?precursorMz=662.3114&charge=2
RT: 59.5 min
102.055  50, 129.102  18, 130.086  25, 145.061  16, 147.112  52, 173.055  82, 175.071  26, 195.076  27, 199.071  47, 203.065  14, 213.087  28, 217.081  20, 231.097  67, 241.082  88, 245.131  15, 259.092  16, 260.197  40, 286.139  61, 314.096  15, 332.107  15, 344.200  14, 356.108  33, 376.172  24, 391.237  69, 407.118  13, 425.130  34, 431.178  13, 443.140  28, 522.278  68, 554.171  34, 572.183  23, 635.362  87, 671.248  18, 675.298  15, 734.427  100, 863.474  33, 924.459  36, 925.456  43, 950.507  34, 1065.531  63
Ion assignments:
147.112: y1
260.197: y2
391.237: y3
522.278: y4
635.362: y5
734.427: y6
863.474: y7
950.507: y8
1065.531: y9
259.092: b2
129.102: y1-H2O
130.086: y1-NH3
241.082: b2-H2O
356.108: b3-H2O
443.140: b4-H2O
572.183: b5-H2O
671.248: b6-H2O
102.055: a1
231.097: a2
175.071: int. DS-CO
199.071: int. SE-H2O
203.065: int. DS
217.081: int. SE
245.131: int. LM
314.096: int. EDS-H2O
332.107: int. EDS
344.200: int. VLM
376.172: int. LMM
431.178: int. DSEV
Putative peptide: EEDSEVLMMIK (confidence 0.99)
Theoretical neutral mass: 1322.6098 Da
Backbone bonds with an ion: 9 of 10
From protein: Protein CutA (CUTA, O60888)
Location: 114-124
Organism: Homo sapiens
Order not fixed by the main ion series: none

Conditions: Organism of origin: Homo sapiens. Sample conditions: strain: HCA2-hTert; material: primary fibroblasts; genotype: wild type; treatment: heavy SILAC labeling (13C6 Arg, 13C6 Lys); time: 4 days of labeling; medium: SILAC MEM with 15% dialyzed FBS; setting: confluent quiescent culture; fraction: 2. Fragmentation technique: HCD.